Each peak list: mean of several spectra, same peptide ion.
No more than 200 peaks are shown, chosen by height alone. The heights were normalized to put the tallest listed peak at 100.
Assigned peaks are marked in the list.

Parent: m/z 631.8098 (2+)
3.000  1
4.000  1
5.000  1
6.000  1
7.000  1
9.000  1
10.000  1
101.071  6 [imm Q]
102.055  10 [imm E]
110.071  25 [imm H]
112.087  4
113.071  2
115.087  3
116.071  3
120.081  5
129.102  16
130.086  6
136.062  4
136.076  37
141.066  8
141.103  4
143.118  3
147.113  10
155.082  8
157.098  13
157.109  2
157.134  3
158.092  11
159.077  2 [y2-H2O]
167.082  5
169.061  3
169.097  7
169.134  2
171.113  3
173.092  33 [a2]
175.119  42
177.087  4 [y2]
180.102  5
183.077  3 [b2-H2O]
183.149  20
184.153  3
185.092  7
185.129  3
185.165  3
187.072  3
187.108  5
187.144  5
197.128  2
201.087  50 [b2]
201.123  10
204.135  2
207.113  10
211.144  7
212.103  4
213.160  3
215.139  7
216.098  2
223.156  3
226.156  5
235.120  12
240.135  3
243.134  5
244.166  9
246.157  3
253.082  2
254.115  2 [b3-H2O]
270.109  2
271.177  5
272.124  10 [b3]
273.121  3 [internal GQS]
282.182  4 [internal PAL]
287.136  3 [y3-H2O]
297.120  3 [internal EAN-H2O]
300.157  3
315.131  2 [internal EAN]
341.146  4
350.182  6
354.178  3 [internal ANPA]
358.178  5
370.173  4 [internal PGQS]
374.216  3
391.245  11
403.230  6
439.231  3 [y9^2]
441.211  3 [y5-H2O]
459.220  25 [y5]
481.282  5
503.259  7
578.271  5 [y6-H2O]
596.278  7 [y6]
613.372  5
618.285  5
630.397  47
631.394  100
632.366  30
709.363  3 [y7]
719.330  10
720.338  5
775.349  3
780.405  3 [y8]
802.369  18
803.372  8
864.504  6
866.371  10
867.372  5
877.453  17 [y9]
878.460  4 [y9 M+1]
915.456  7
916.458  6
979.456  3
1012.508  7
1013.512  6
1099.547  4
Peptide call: AEANPALHPGQSA 0.99
Modifications: none | Source protein: Phenylalanine--tRNA ligase beta subunit (pheT, P07395) | Location: 638-650 | Species: Escherichia coli

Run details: Taxonomy: Escherichia coli. Precursor fragmentation: HCD.